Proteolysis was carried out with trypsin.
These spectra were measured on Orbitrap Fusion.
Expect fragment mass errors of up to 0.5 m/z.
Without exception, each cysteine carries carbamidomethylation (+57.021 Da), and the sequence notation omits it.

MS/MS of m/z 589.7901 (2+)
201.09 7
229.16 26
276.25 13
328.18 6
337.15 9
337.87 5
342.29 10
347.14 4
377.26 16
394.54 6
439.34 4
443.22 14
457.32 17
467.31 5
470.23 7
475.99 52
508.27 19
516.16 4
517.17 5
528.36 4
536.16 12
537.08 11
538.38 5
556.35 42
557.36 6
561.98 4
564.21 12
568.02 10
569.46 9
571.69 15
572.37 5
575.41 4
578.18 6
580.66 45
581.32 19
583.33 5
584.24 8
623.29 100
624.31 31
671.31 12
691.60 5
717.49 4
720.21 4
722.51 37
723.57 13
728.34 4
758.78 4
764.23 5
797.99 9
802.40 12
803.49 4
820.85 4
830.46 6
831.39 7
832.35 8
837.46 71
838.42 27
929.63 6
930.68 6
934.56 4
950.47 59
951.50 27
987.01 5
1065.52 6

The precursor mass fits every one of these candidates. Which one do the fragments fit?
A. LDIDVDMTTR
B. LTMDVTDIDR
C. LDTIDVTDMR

Selected: A, LDIDVDMTTR. b and y ions with a match: 15 for A, 1 for B and 6 for C.

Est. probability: 99%
Explained peaks: a2 201.09 | b2 229.16 | y2 276.25 | b3 342.29 | y3 377.26 | b4-H2O 439.34 | b4 457.32 | y8 2+ 475.99 | y4 508.27 | a5 528.36 | b5-H2O 538.38 | b5 556.35 | b5 M+1 557.36 | parent-H2O 2+ 580.66 | y5 623.29 | y5 M+1 624.31 | b6 671.31 | y6 722.51 | y6 M+1 723.57 | b7 802.40 | b7 M+1 803.49 | y7 837.46 | y7 M+1 838.42 | y8 950.47 | y8 M+1 951.50 | y9 1065.52